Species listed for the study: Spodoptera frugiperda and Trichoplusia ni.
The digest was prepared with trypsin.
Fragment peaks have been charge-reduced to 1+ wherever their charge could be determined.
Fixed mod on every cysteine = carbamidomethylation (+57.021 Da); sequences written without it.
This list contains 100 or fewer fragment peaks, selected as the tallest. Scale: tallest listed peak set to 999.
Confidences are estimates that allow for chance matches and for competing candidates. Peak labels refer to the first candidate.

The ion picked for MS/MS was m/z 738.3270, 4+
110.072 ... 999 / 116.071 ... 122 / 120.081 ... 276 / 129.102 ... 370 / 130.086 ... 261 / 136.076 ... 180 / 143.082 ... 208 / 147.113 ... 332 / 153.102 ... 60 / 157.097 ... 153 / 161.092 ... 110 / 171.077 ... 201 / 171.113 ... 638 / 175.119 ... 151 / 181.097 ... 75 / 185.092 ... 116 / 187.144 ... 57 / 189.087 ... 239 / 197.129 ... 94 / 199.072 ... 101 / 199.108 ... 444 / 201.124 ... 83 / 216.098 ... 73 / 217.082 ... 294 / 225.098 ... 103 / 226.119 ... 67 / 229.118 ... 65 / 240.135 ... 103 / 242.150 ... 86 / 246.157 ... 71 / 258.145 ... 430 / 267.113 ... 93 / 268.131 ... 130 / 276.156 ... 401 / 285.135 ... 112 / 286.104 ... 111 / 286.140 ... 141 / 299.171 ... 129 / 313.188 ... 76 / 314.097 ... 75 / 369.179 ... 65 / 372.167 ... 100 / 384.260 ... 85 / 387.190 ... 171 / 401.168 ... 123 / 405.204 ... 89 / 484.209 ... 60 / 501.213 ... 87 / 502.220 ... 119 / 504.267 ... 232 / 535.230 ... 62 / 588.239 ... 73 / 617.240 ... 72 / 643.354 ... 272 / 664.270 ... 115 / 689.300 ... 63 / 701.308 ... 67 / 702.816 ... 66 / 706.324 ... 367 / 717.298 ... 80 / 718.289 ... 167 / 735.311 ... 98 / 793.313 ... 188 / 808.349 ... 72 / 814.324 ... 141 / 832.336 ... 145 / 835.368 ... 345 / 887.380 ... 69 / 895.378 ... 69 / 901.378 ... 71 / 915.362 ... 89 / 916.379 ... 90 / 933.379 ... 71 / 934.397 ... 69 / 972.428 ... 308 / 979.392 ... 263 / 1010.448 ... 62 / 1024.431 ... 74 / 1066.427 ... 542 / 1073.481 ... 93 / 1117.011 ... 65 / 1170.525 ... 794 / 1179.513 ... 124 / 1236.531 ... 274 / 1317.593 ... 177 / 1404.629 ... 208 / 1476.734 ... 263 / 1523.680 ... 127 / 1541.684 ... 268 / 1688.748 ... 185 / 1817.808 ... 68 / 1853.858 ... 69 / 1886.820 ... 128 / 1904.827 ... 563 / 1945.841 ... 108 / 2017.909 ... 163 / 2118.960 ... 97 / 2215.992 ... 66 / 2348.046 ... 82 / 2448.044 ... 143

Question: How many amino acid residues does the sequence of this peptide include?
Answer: 26 residues long.

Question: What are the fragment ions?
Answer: [(147.113, "y1 +K"), (276.156, "y2 +E"), (405.204, "y3 +E"), (504.267, "y4 +V"), (706.324, "y6 +SD"), (835.368, "y7 +E"), (972.428, "y8 +H"), (1073.481, "y9 +T"), (1170.525, "y10 +P"), (1317.593, "y11 +F"), (1404.629, "y12 +S"), (702.816, "y12^2"), (1541.684, "y13 +H"), (1688.748, "y14 +F"), (1817.808, "y15 +E"), (1904.827, "y16 +S"), (2017.909, "y17 +L"), (2118.960, "y18 +T"), (1117.011, "y19^2 +N"), (2348.046, "y20 +D"), (199.108, "b2 +TP"), (286.140, "b3 +S"), (387.190, "b4 +T"), (502.220, "b5 +D"), (718.289, "b7 +TD"), (832.336, "b8 +N"), (933.379, "b9 +T"), (129.102, "y1-H2O"), (130.086, "y1-NH3"), (689.300, "y6-NH3"), (1523.680, "y13-H2O"), (1886.820, "y16-H2O"), (2215.992, "y19-NH3"), (181.097, "b2-H2O"), (268.131, "b3-H2O"), (369.179, "b4-H2O"), (484.209, "b5-H2O"), (814.324, "b8-H2O"), (915.362, "b9-H2O"), (808.349, "b15-H2O^2"), (171.113, "a2"), (258.145, "a3"), (157.097, "internal PS-CO"), (161.092, "internal ST-CO"), (171.077, "internal ST-H2O"), (185.092, "internal PS"), (189.087, "internal ST"), (199.072, "internal TD-H2O"), (201.124, "internal LS"), (216.098, "internal NT"), (217.082, "internal TD"), (225.098, "internal HS"), (229.118, "internal VE"), (285.135, "internal FH"), (372.167, "internal FHS"), (401.168, "internal PSTD"), (501.213, "internal SEFH"), (617.240, "internal PSTDTD"), (110.072, "immonium H"), (120.081, "immonium F")]

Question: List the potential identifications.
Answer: TPSTDTDNTLSEFHSFPTHESDVEEK (high, 98%)

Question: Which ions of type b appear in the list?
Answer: b2, b3, b4, b5, b7, b8 and b9.

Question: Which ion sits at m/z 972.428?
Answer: At m/z 972.428 the ion is y8, which denotes the last 8 residues (HESDVEEK), charge 1+.

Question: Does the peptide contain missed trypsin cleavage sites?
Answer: None were missed.

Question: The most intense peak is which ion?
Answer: m/z 110.072 corresponds to immonium H, i.e. the immonium ion of histidine.